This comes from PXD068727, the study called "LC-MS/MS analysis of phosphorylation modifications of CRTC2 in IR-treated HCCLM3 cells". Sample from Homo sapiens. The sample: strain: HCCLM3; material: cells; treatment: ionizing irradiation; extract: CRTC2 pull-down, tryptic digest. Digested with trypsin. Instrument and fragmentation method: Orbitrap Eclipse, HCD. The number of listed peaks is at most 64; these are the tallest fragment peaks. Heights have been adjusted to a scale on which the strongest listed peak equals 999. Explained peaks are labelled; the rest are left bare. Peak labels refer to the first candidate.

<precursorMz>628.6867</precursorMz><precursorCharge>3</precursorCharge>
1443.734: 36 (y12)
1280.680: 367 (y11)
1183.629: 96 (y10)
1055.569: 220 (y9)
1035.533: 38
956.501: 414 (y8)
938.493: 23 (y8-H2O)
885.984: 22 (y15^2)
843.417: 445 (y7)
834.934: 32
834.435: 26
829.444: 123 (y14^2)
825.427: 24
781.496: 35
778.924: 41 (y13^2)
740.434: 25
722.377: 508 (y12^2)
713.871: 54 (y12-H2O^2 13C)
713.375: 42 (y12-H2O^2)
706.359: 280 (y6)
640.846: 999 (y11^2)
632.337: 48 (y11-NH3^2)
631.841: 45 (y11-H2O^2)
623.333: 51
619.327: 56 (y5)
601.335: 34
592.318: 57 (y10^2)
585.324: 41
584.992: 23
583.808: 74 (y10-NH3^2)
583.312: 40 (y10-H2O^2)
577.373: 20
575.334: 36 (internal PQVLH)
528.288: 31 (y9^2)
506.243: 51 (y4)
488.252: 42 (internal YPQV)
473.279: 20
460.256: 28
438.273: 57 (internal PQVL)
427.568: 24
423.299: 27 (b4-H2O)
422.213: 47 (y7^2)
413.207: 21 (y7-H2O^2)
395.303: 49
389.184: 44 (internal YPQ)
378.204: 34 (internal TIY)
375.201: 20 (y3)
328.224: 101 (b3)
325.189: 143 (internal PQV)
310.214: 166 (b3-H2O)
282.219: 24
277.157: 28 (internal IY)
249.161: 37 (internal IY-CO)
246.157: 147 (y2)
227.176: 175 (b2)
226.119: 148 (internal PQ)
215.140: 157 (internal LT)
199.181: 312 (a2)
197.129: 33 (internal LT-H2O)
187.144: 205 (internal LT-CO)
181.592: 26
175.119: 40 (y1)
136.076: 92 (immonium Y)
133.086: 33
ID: ILTIYPQVLHSLMEAR
P(correct): 99%
Mods: none | Elemental formula: C86H142N22O23S | Monoisotopic mass: 1883.0339 Da | Matched intensity: 92%